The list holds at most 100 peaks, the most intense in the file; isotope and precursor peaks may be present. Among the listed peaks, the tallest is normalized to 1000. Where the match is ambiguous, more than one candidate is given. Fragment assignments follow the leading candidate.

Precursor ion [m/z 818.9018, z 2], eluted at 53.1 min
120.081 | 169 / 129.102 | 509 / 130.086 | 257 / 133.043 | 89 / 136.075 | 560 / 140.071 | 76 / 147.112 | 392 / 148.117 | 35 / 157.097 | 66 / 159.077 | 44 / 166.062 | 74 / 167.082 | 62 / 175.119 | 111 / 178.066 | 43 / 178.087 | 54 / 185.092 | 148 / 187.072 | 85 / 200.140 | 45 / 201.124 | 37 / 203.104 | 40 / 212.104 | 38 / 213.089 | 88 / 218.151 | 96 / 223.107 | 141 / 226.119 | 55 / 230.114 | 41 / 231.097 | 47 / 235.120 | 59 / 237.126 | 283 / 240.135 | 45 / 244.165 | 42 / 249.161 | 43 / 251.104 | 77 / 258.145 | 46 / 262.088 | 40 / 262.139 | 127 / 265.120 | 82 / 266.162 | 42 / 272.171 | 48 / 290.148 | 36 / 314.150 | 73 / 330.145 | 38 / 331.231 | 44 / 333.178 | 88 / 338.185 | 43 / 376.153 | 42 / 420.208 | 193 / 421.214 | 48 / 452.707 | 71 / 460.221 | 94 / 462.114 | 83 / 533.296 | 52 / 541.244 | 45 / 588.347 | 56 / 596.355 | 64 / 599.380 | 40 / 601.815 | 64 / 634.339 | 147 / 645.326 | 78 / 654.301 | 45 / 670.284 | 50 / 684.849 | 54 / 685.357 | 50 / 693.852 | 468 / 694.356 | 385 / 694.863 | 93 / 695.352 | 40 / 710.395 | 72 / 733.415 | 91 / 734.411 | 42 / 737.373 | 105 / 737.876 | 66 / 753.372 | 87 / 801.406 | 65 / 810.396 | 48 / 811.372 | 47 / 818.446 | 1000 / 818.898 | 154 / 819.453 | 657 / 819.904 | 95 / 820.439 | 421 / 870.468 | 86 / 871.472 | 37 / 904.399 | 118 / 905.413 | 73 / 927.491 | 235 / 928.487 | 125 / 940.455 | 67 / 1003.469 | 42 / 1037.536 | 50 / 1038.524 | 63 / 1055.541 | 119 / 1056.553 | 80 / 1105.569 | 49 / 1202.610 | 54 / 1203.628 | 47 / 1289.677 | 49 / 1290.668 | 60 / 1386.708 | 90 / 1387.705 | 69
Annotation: 147.112 (y1) | 262.139 (y2) | 333.178 (y3) | 420.208 (y4) | 533.296 (y5) | 634.339 (y6) | 733.415 (y7) | 870.468 (y8) | 927.491 (y9) | 1055.541 (y10) | 1202.610 (y11) | 601.815 (y11^2) | 1289.677 (y12) | 645.326 (y12^2) | 1386.708 (y13) | 693.852 (y13^2) | 737.373 (y14^2) | 251.104 (b2) | 904.399 (b8) | 452.707 (b8^2) | 1003.469 (b9) | 129.102 (y1-H2O) | 130.086 (y1-NH3) | 1037.536 (y10-H2O) | 1038.524 (y10-NH3) | 684.849 (y13-H2O^2) | 330.145 (b3-H2O) | 223.107 (a2) | 810.396 (parent-NH3^2) | 157.097 (int SP-CO) | 159.077 (int SA) | 167.082 (int SP-H2O) | 185.092 (int SP) | 187.072 (int AD) | 201.124 (int VT) | 338.185 (int HVT) | 460.221 (int PSFQ) | 654.301 (int PSFQGH) | 120.081 (imm(F)) | 136.075 (imm(Y)) | 148.117 (y1 iso1) | 421.214 (y4 iso1) | 694.356 (y13^2 iso1) | 694.863 (y13^2 iso2) | 737.876 (y14^2 iso1) | 871.472 (y8 iso1) | 928.487 (y9 iso1) | 1056.553 (y10 iso1) | 1387.705 (y13 iso1)
Suggested sequence: YSPSFQGHVTISADK, probability 0.99
PTMs: none
Chemical formula: C73H109N19O24
Explained intensity: 54%
Backbone bonds with an ion: 14 of 14
Organism: Homo sapiens
Observed mass: 1635.789 Da
Peptide ends: one end was not made by the enzyme
Stretches of unproven order: none

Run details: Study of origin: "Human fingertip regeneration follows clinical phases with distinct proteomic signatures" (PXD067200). Sample species: Homo sapiens. Recorded for this sample: material: wound fluid; clinical group: fingertip amputation wound; treatment: silicone finger cap. Protein cleavage by trypsin. The measurements were made on Q Exactive HF.